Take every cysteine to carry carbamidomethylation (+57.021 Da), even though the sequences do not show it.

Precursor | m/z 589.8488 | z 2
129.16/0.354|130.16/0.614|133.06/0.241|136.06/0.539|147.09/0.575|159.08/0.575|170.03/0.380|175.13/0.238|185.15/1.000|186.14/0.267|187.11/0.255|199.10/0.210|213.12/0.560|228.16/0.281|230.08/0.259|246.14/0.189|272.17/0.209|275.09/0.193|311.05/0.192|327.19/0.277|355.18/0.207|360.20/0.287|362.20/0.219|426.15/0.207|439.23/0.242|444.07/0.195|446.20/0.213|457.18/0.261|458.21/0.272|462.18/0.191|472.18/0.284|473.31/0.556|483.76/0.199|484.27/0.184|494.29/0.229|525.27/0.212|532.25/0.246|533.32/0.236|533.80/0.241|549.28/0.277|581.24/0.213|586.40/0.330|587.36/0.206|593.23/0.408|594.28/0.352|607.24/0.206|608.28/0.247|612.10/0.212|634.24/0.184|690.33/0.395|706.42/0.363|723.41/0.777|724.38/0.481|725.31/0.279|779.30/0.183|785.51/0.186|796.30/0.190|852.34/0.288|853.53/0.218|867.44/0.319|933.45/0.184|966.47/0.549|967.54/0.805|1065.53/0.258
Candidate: IVNEHLLGGVK
Confidence: 0.99
Modifications: none | Molecular formula: C53H91N15O15 | Error: +1.0 ppm | Backbone bonds with an ion: 9 of 10 | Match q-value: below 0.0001 | Observed mass: 1177.683 Da | Residues whose order the peaks leave open: none
Explained peaks: 147.09 (y1); 246.14 (y2); 360.20 (y4); 473.31 (y5); 586.40 (y6); 723.41 (y7); 362.20 (y7^2); 852.34 (y8); 966.47 (y9); 483.76 (y9^2); 1065.53 (y10); 213.12 (b2); 327.19 (b3); 593.23 (b5); 706.42 (b6); 933.45 (b9); 129.16 (y1-18); 228.16 (y2-18); 439.23 (b4-17); 185.15 (a2)

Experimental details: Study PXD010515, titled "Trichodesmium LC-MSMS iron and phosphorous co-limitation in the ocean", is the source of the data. Sampled organism(s): Trichodesmium erythraeum IMS101. Cleavage enzyme: trypsin. Instrument for these spectra: Orbitrap Fusion. Fragment masses are of low resolution, good to about 0.5 m/z.